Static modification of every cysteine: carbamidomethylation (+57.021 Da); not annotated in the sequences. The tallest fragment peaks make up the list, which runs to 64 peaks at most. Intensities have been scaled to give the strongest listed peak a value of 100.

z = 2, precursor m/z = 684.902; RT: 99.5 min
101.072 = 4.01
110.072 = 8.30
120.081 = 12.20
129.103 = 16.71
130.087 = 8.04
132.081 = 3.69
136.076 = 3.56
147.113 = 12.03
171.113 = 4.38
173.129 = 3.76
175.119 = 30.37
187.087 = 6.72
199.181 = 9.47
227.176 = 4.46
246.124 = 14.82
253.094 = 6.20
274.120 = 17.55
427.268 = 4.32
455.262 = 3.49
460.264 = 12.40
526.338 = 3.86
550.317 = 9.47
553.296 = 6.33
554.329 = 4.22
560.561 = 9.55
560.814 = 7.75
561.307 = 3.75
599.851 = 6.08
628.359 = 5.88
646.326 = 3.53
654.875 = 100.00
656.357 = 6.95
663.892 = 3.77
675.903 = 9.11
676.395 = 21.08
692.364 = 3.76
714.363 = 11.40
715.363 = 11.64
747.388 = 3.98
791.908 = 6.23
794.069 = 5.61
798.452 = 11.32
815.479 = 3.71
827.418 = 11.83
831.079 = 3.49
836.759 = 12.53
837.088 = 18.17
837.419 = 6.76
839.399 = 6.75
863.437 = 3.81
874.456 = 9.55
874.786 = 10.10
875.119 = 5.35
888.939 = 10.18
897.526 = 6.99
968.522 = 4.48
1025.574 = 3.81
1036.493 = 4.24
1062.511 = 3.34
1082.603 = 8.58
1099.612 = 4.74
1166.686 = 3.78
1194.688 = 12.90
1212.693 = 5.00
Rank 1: LGVGGAVLLERER (confidence 99%)
Mods: none | Intensity explained: 28% | Bond coverage: 7 of 12 | Protein match: Sarcosine dehydrogenase, mitochondrial (Sardh, Q99LB7) | Observed mass: 1367.789 Da | Stretches of unproven order: G4-A6, L8-E10, R11-E12
Fragment assignments: 171.113 b2 | 175.119 y1 | 427.268 a6 | 455.262 b6 | 460.264 y3 | 526.338 a7 | 550.317 y10^2+ | 554.329 b7 | 599.851 y11^2+ | 628.359 y12^2+ | 675.903 prec-H2O^2+ | 676.395 prec-NH3^2+ | 798.452 y6-NH3 | 815.479 y6 | 897.526 y7-NH3 | 1025.574 y9-NH3 | 1082.603 y10-NH3 | 1099.612 y10 | 1166.686 a12 | 1194.688 b12

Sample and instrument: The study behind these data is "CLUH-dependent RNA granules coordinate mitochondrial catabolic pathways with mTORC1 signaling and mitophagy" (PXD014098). The sample is from Mus musculus. Sample conditions: material: primary hepatocytes; genotype: liver-specific Cluh knockout. The protease here was trypsin. Spectra were acquired by HCD fragmentation; the instrument was Q Exactive.